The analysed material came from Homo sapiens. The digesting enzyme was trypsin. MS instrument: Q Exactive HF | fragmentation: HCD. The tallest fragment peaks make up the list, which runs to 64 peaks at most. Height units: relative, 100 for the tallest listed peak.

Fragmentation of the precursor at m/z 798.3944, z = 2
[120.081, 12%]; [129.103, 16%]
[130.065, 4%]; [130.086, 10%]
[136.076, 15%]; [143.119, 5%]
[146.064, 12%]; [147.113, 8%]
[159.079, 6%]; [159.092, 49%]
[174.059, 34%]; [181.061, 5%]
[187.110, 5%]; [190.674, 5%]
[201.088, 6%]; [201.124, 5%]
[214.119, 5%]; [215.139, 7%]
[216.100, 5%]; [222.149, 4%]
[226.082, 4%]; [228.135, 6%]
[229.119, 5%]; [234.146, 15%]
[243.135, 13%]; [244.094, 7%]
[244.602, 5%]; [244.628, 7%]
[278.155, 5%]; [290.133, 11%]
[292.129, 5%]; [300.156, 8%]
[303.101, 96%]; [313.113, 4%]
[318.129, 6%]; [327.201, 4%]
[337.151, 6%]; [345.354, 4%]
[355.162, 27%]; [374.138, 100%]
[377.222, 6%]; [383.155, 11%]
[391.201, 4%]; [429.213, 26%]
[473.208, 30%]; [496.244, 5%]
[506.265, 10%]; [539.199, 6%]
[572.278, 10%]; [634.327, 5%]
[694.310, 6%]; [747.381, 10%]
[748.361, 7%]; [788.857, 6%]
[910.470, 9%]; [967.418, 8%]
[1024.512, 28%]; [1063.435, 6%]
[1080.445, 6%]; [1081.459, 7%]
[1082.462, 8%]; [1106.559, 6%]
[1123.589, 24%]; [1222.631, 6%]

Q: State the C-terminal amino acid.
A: Lysine, i.e. K.

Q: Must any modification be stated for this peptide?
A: Yep: acetylation on the N-terminus.

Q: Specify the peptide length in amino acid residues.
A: Length: 13 residues.

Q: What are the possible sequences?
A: [Acetyl]-MEAVVNLYQEVMK
Confidence: confident

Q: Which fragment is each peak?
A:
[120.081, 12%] [?]; [129.103, 16%] [y1-H2O]
[130.065, 4%] [?]; [130.086, 10%] [y1-NH3]
[136.076, 15%] [Y immonium]; [143.119, 5%] [?]
[146.064, 12%] [a1]; [147.113, 8%] [y1]
[159.079, 6%] [?]; [159.092, 49%] [?]
[174.059, 34%] [b1]; [181.061, 5%] [?]
[187.110, 5%] [?]; [190.674, 5%] [?]
[201.088, 6%] [int. EA]; [201.124, 5%] [int. EV-CO]
[214.119, 5%] [int. VN]; [215.139, 7%] [?]
[216.100, 5%] [?]; [222.149, 4%] [?]
[226.082, 4%] [?]; [228.135, 6%] [int. NL]
[229.119, 5%] [int. EV]; [234.146, 15%] [?]
[243.135, 13%] [?]; [244.094, 7%] [?]
[244.602, 5%] [?]; [244.628, 7%] [?]
[278.155, 5%] [y2]; [290.133, 11%] [?]
[292.129, 5%] [int. YQ]; [300.156, 8%] [int. EAV]
[303.101, 96%] [b2]; [313.113, 4%] [?]
[318.129, 6%] [?]; [327.201, 4%] [int. VNL]
[337.151, 6%] [?]; [345.354, 4%] [?]
[355.162, 27%] [?]; [374.138, 100%] [b3]
[377.222, 6%] [y3]; [383.155, 11%] [?]
[391.201, 4%] [int. NLY]; [429.213, 26%] [?]
[473.208, 30%] [b4]; [496.244, 5%] [?]
[506.265, 10%] [y4]; [539.199, 6%] [?]
[572.278, 10%] [b5]; [634.327, 5%] [y5]
[694.310, 6%] [?]; [747.381, 10%] [?]
[748.361, 7%] [?]; [788.857, 6%] [?]
[910.470, 9%] [y7]; [967.418, 8%] [?]
[1024.512, 28%] [y8]; [1063.435, 6%] [?]
[1080.445, 6%] [?]; [1081.459, 7%] [?]
[1082.462, 8%] [?]; [1106.559, 6%] [y9-NH3]
[1123.589, 24%] [y9]; [1222.631, 6%] [?]